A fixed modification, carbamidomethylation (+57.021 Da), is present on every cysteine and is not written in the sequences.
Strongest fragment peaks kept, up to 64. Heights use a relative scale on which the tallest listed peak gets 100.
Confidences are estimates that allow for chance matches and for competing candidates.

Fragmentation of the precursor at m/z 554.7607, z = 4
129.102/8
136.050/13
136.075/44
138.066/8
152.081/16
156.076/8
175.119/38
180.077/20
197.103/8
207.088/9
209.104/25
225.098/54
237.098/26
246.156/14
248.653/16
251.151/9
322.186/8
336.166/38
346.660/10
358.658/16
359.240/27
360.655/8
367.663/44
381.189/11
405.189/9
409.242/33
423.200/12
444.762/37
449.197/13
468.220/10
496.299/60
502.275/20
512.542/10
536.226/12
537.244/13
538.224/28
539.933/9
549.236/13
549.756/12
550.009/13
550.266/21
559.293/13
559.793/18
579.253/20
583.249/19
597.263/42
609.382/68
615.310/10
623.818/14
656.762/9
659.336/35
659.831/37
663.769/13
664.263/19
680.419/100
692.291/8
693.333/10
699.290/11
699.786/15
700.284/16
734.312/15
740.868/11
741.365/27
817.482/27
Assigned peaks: 175.119 = y1 +R | 246.156 = y2 +A | 359.240 = y3 +L | 496.299 = y4 +H | 248.653 = y4++ | 609.382 = y5 +L | 680.419 = y6 +A | 817.482 = y7 +H | 409.242 = y7++ | 444.762 = y8++ +A | 502.275 = y9++ +D | 559.293 = y10++ +N | 623.818 = y11++ +E | 659.336 = y12++ +A | 740.868 = y13++ +Y | 225.098 = b2 +HS | 381.189 = b4 +GV | 468.220 = b5 +S | 583.249 = b6 +D | 700.284 = b13++ | 615.310 = y11-NH3++ | 207.088 = b2-H2O | 197.103 = a2 | 209.104 = int AH | 251.151 = int LH | 322.186 = int HAL | 136.075 = imm. Y | 659.831 = y12++ iso1
ID: HSGVSDH(+15.99)YAENDAHALHLAR
Estimated confidence: medium
Other contenders: n/a
Neutral mass: 2215.014 Da

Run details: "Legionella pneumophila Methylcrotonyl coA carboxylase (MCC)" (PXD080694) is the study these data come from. Species in the dataset: Legionella pneumophila subsp. pneumophila and Legionella pneumophila subsp. pneumophila str. Philadelphia 1. Sample conditions: strain: Philadelphia 1 (ATCC 33152); extract: StrepXT affinity purification, SDS-PAGE gel band. The peptides result from digestion with trypsin. These spectra were measured on Orbitrap Exploris 240.